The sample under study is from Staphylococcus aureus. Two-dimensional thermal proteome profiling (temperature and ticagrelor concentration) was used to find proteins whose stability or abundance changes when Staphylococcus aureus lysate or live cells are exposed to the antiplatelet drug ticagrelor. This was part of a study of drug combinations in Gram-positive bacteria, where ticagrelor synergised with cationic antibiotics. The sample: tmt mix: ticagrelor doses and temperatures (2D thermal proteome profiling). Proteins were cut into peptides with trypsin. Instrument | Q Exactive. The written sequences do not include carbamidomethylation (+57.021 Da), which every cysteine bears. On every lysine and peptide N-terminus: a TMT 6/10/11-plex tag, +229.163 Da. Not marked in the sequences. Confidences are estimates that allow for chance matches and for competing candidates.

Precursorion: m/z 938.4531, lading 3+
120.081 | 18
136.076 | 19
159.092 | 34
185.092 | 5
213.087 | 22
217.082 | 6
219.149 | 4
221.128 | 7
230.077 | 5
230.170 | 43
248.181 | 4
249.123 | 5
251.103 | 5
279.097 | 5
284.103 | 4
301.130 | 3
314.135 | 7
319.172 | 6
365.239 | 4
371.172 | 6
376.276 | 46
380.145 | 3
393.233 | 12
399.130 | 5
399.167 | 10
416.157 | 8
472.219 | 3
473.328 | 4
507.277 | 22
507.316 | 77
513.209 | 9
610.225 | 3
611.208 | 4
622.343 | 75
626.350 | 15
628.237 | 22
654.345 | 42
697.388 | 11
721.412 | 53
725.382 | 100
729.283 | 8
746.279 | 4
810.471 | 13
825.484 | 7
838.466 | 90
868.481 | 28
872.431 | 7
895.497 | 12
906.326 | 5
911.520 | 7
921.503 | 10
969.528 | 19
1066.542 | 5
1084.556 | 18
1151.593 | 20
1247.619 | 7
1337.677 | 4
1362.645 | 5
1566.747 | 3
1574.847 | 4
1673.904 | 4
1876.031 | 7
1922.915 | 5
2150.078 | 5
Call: YNFAITPDWNDYDTFVDMK - 99%
Modifications: only the fixed ones
Chemical formula: C125[13C]8H187N25[15N]2O38S
Monoisotopic mass: 2812.3460 Da
Mass error: -3.0 ppm
Intensity explained: 89%
Cleavages seen: 16 of 18
Species: Staphylococcus aureus
Precursor neutral mass: 2812.337 Da
Order not fixed by the main ion series: T6-D8
Fragment ions: imm(F) = 120.081 | imm(Y) = 136.076 | imm(W) = 159.092 | int. PD-CO = 185.092 | int. PD = 213.087 | int. DT = 217.082 | int. TF-CO = 221.128 | int. ND = 230.077 | intact tag = 230.170 | int. TF = 249.123 | int. DY-CO = 251.103 | int. DY = 279.097 | int. WN = 301.130 | int. TPD = 314.135 | a_1 = 365.239 | y_1 = 376.276 | int. YDT = 380.145 | b_1 = 393.233 | int. PDW = 399.167 | int. DWN = 416.157 | b_2 = 507.277 | y_2 = 507.316 | int. PDWN = 513.209 | y_3 = 622.343 | a_3 = 626.350 | int. PDWND = 628.237 | b_3 = 654.345 | a_4 = 697.388 | y_4 = 721.412 | b_4 = 725.382 | a_5 = 810.471 | b_5 = 838.466 | y_5 = 868.481 | b_6-H2O = 921.503 | y_6 = 969.528 | y_7-H2O = 1066.542 | y_7 = 1084.556 | b_8 = 1151.593 | y_8 = 1247.619 | b_9 = 1337.677 | y_9 = 1362.645 | b_11 = 1566.747